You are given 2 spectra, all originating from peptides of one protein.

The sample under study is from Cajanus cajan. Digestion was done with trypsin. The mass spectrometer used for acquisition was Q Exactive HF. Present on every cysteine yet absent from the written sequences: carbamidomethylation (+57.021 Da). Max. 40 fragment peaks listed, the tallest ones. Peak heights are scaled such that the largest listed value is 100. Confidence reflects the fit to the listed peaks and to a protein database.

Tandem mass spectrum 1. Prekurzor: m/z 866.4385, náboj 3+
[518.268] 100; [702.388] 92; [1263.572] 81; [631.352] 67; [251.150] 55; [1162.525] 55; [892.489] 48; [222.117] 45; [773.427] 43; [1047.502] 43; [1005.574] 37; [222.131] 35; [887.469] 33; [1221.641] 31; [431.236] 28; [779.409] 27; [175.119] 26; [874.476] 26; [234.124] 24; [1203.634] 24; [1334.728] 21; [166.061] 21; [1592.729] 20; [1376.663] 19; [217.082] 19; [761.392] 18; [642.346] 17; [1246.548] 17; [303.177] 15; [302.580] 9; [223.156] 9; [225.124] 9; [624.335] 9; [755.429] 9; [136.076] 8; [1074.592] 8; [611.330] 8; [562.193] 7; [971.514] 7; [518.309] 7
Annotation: 175.119 (y1 +R); 303.177 (y2 +Q); 431.236 (y3 +Q); 518.268 (y4 +S); 631.352 (y5 +L); 702.388 (y6 +A); 773.427 (y7 +A); 887.469 (y8 +N); 1047.502 (y9 +C); 1162.525 (y10 +D); 1263.572 (y11 +T); 1376.663 (y12 +L); 1592.729 (y14 +SE); 251.150 (b2 +IH); 518.309 (b5 +PGI); 779.409 (b8 +SSS); 892.489 (b9 +I); 1005.574 (b10 +I); 1221.641 (b12 +SE); 611.330 (b12++); 1334.728 (b13 +L); 1246.548 (y11-NH3); 761.392 (b8-H2O); 874.476 (b9-H2O); 1074.592 (b11-H2O); 1203.634 (b12-H2O); 223.156 (a2); 217.082 (internal SE)
Leading candidate: IHPGISSSIISELTDCNAALSQQR
Reliability: very high

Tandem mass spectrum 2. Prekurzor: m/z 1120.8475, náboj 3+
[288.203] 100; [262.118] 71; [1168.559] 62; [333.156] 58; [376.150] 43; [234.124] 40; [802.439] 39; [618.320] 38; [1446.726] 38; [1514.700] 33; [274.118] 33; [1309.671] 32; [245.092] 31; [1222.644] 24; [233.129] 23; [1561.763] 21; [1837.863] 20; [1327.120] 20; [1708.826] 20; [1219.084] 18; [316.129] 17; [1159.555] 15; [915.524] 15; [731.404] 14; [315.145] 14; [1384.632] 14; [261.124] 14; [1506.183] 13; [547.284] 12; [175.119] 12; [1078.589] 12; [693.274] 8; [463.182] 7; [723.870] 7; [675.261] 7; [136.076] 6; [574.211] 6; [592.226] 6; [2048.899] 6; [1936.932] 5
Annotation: 175.119 (y1 +R); 288.203 (y2 +I); 547.284 (y5 +GSD); 618.320 (y6 +A); 731.404 (y7 +I); 802.439 (y8 +A); 915.524 (y9 +L); 1078.589 (y10 +Y); 1222.644 (y12 +GS); 1309.671 (y13 +S); 1446.726 (y14 +H); 723.870 (y14++); 1561.763 (y15 +D); 1708.826 (y16 +F); 1837.863 (y17 +E); 1936.932 (y18 +V); 1168.559 (y22++); 1219.084 (y23++ +T); 1327.120 (y25++ +SE); 1384.632 (y26++ +D); 1514.700 (y28++ +PY); 262.118 (b2 +NF); 333.156 (b3 +A); 1159.555 (y22-H2O++); 1506.183 (y28-NH3++); 245.092 (b2-NH3); 315.145 (b3-H2O); 316.129 (b3-NH3); 234.124 (a2); 233.129 (internal PY-CO); 261.124 (internal PY); 376.150 (internal PYD); 463.182 (internal PYDS); 592.226 (internal PYDSE); 693.274 (internal PYDSET); 136.076 (Imm-Y)
Leading candidate: NFAPYDSETPTNSVEFDHSGSYLAIAGSDIR
Reliability: very high

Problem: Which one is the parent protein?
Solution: Pre-mRNA-processing factor 19 (KK1_002823, A0A151SP13).

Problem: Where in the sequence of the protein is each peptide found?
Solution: IHPGISSSIISELTDCNAALSQQR (204-227), NFAPYDSETPTNSVEFDHSGSYLAIAGSDIR (494-524).

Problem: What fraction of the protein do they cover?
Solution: They cover 9% of the protein, 55 of its 585 residues.